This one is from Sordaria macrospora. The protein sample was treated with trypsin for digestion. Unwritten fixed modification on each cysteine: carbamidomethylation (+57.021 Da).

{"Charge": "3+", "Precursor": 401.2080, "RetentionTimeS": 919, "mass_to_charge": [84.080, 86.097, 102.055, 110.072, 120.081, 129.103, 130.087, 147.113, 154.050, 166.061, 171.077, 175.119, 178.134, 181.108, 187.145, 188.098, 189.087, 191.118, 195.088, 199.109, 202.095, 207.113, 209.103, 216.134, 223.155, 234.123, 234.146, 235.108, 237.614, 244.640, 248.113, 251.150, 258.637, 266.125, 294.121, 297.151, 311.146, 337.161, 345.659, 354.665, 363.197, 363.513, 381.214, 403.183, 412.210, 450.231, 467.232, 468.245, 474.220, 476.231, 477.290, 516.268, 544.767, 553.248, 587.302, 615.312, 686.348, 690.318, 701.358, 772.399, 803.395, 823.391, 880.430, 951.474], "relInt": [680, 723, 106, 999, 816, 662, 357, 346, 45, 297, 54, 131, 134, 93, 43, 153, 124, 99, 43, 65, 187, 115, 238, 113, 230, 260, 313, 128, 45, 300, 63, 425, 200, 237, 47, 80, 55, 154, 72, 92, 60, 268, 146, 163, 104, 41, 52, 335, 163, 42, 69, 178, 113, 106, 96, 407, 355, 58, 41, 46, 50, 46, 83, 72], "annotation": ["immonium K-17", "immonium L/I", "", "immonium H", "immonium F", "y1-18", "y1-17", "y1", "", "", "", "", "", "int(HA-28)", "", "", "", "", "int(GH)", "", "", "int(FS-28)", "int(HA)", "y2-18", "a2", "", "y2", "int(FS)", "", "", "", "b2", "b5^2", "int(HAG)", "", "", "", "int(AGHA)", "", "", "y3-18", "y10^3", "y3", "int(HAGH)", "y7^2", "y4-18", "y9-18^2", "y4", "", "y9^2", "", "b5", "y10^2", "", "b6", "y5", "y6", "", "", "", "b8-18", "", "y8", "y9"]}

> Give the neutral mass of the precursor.
Subtract 1.00728 from the m/z and multiply the result by 3: 1200.602 Da.

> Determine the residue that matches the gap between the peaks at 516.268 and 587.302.
The match is alanine (A): gap 71.034, residue mass 71.037.

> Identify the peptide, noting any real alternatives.
LHAGHAFSFSK (99%)